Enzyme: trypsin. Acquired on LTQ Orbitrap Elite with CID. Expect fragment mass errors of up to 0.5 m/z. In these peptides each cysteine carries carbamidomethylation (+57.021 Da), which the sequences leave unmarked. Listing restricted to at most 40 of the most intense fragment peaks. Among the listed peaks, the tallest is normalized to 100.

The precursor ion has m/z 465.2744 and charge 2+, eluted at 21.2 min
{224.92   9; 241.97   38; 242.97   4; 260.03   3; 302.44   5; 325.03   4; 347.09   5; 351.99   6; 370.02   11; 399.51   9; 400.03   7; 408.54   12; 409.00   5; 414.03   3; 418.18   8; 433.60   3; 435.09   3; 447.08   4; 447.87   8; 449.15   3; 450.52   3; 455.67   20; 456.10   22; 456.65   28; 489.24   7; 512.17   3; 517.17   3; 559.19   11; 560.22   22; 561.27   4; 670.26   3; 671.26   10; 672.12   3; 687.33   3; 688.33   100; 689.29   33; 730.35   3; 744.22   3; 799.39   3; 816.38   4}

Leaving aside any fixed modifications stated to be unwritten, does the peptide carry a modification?
Modifications to report: none.

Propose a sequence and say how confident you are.
1. IQQAAASLK	confident

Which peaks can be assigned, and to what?
260.03: y(2)+, 347.09: y(3)+, 418.18: y(4)+, 489.24: y(5)+, 560.22: y(6)+, 688.33: y(7)+, 816.38: y(8)+, 408.54: y(8)++, 241.97: b(2)+, 370.02: b(3)+, 512.17: b(5)+, 671.26: y(7)-NH3+, 799.39: y(8)-NH3+, 224.92: b(2)-NH3+, 456.10: parent-H2O++, 561.27: y(6)+ iso1, 672.12: y(7)-NH3+ iso1, 689.29: y(7)+ iso1

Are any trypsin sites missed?
No missed cleavages.

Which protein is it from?
Oxidoreductase (A4U53_30070, A0A179BEX8, Rhizobium leguminosarum), residues 44 to 52 (shared; other genes: 5).

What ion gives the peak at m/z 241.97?
m/z: 241.97 | Ion: b(2)+ | Description: the first 2 residues (IQ), charge 1+